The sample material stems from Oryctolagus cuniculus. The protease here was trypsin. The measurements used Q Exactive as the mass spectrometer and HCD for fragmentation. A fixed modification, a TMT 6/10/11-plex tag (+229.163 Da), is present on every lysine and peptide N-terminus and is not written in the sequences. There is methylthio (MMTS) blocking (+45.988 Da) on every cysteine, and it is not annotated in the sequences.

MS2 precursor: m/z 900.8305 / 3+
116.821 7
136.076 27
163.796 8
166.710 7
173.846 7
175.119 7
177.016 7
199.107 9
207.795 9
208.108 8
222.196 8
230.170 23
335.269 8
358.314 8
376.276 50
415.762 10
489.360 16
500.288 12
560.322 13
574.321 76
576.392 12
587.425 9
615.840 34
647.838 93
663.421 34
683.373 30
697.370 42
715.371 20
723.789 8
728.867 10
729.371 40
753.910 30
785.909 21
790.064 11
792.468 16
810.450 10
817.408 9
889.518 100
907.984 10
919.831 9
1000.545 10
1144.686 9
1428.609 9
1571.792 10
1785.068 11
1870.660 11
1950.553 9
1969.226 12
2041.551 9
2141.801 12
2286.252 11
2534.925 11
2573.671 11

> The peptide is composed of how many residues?
Number of residues: 18.

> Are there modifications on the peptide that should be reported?
Yes, list oxidation on M8.

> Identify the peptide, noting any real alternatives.
KGGETSEM(+15.99)YLIQPESSIK [99%]

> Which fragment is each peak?
136.076: imm Y
230.170: intact tag
376.276: y_1
415.762: b_4(2+)
489.360: y_2
500.288: y_7-18(2+)
574.321: b_7(2+)
576.392: y_3
587.425: b_1
647.838: b_8(2+)
663.421: y_4
729.371: b_9(2+)
785.909: b_10(2+)
792.468: y_5
889.518: y_6
1000.545: y_7-17

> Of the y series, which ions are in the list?
y1, y2, y3, y4, y5 and y6.

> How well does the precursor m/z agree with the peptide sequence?
The m/z calculates to 900.8293, so the error is +1.4 ppm.

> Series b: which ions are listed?
b1, b4, b7, b8, b9 and b10.